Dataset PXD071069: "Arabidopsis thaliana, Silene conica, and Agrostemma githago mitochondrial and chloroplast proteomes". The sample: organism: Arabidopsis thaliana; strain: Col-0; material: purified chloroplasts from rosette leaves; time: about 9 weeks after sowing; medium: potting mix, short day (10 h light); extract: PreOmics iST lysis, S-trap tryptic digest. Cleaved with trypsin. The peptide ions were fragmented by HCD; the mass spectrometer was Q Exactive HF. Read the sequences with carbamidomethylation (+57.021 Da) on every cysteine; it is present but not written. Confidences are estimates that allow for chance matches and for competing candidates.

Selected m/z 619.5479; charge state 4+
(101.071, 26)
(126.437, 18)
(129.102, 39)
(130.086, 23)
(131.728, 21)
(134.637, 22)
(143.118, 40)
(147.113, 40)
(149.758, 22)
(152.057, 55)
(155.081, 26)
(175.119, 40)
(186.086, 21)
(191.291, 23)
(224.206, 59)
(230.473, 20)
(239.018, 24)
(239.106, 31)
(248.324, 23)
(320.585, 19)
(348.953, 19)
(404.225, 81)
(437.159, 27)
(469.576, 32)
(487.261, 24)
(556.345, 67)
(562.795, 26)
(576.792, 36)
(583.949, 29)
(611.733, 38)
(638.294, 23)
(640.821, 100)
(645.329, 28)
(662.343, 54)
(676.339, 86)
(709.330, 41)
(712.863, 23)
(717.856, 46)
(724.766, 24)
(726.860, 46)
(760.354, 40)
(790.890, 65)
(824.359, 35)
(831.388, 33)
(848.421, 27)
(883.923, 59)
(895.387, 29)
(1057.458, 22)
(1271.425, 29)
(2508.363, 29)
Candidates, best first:
1. RQEEGEGRPLQATQADASM(ox)GATR	0.90
Mods: oxidation on M19 | Formula: C97H163N35O39S | Calculated mass: 2474.1568 Da | Explained intensity: 45% | Bonds covered: 10 of 22 | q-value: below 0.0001 | Precursor neutral mass: 2474.162 Da
Ions assigned: y1 at 175.119 | y4 at 404.225 | y6 at 638.294 | y7 at 709.330 | y8 at 824.359 | y9 at 895.387 | b10^2+ at 576.792 | b11^2+ at 640.821 | b12^2+ at 676.339 | b13^2+ at 726.860 | b14^2+ at 790.890 | b16^2+ at 883.923 | y5-64 at 487.261 | y7-64 at 645.329 | y8-64 at 760.354 | b13-18^2+ at 717.856 | imm. Q at 101.071